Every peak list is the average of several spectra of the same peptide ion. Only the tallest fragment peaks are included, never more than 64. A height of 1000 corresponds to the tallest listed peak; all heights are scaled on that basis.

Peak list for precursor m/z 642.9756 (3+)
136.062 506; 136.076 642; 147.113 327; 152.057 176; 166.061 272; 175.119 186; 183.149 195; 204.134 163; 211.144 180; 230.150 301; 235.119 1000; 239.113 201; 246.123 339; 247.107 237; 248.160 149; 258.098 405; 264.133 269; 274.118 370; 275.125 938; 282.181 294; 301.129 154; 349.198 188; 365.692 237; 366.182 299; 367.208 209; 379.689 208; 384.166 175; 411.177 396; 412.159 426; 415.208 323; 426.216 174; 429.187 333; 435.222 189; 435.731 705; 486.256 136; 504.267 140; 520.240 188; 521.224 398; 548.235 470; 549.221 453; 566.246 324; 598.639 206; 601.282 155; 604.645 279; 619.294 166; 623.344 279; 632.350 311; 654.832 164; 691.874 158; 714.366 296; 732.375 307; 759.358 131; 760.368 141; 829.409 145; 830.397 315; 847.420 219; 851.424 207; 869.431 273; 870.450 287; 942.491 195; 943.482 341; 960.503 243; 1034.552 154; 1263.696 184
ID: QYHHPLAIHLDH[Phospho]HTK (prob. 90%)
Elemental formula: C84H124N27O24P
Monoisotopic mass: 1925.9050 Da
Protein's organism: Escherichia coli
Stretches of unproven order: Q1-H3, P5-A7, H9-H13
Annotation:
- 147.113: y(1)
- 248.160: y(2)
- 429.187: b(3)
- 566.246: b(4)
- 847.420: b(7)
- 960.503: b(8)
- 230.150: y(2)-H2O
- 367.208: y(3)-H2O
- 274.118: b(2)-H2O
- 411.177: b(3)-H2O
- 412.159: b(3)-NH3
- 548.235: b(4)-H2O
- 549.221: b(4)-NH3
- 759.358: b(6)-NH3
- 379.689: b(6)-H2O++
- 829.409: b(7)-H2O
- 830.397: b(7)-NH3
- 415.208: b(7)-H2O++
- 942.491: b(8)-H2O
- 943.482: b(8)-NH3
- 654.832: b(11)-NH3++
- 264.133: a(2)
- 183.149: internal PL-CO
- 211.144: internal PL
- 235.119: internal HP
- 239.113: internal HT
- 275.125: internal HH
- 282.181: internal PLA
- 301.129: internal YH
- 366.182: internal HLD
- 136.076: immonium Y

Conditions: This one is from Escherichia coli. Peptide fragmentation: HCD.